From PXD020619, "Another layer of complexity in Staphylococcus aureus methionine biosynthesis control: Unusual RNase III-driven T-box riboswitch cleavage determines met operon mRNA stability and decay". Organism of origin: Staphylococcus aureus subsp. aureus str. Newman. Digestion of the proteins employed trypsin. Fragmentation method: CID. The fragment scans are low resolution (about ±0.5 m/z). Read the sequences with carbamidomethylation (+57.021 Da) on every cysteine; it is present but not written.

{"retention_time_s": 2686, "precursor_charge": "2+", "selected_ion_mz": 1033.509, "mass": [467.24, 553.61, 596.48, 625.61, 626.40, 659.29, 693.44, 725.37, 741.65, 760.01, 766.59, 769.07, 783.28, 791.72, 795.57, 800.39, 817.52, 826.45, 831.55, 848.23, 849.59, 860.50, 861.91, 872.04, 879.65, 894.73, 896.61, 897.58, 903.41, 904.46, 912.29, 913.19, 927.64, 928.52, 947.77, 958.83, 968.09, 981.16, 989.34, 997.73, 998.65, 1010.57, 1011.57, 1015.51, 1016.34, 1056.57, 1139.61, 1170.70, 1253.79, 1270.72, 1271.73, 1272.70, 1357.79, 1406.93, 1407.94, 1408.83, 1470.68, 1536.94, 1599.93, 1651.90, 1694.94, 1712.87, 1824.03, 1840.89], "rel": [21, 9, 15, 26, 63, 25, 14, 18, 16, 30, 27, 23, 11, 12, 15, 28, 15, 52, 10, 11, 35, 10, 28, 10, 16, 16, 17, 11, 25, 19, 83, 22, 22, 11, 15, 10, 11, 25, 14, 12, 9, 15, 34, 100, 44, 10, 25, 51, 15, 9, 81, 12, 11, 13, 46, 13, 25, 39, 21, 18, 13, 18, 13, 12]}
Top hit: IETADEK(+8.01)TNETTEEIQAK(+8.01)
Confidence in the match: 99%
Alternative assignments: none in contention
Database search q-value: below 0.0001; Species: Staphylococcus aureus; Observed mass: 2065.003 Da
Peaks accounted for:
467.24  y4
596.48  y5
659.29  b6
725.37  y6
760.01  y13-18^2
769.07  y13^2
795.57  b7
826.45  y7
861.91  y15^2
879.65  b8-17
896.61  b8
897.58  b8 iso1
912.29  y16^2 or b16-18^2
927.64  y8
928.52  y8 iso1
1010.57  b9
1056.57  y9
1139.61  b10
1170.70  y10
1253.79  y11-18
1271.73  y11
1272.70  y11 iso1
1407.94  y12
1408.83  y12 iso1
1470.68  b13
1536.94  y13
1599.93  b14
1651.90  y14
1694.94  b15-18
1712.87  b15
1824.03  y16
1840.89  b16